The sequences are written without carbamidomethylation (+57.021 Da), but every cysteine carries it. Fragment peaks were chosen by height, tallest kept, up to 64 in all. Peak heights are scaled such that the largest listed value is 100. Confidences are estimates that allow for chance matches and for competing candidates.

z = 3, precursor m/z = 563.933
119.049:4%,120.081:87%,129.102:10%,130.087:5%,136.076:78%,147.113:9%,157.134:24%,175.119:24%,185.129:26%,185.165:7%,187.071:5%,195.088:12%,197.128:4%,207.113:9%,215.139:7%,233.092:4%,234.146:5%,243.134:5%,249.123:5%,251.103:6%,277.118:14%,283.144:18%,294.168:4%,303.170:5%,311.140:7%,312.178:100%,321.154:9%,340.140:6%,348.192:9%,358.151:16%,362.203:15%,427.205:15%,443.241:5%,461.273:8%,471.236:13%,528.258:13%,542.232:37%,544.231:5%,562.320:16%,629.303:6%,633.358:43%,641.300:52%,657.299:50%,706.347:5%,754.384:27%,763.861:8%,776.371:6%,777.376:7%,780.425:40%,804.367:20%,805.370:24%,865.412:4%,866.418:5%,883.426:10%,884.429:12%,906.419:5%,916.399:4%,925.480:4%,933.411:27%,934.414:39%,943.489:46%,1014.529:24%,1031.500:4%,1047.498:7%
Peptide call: YDECLDSYRDIIK
Certainty: high, 90%
Alternatives: none in contention
PTMs: only the fixed ones
Calculated mass: 1688.7716 Da
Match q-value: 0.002
From protein: Signal recognition particle subunit SRP72 (Srp72, Q5BHY9)
Organism: Drosophila melanogaster
Order not shown by the fragments: E3-I12
What each peak is: 129.102 y1-H2O; 130.087 y1-NH3; 136.076 imm. Y; 147.113 y1; 251.103 a2; 471.236 y11^3+; 706.347 y11^2+; 763.861 y12^2+

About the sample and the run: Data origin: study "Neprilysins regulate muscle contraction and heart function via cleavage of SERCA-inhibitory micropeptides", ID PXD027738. Sample species: Drosophila melanogaster. Recorded for this sample: material: third instar larvae; genotype: mef2-Gal4 > UAS-Nep4A::roGFP (muscle overexpression of GFP-tagged Nep4); treatment: bait: Nep4A::roGFP; extract: anti-GFP pull-down, on-bead tryptic digest. The protein sample was treated with trypsin for digestion. The data come from Q Exactive.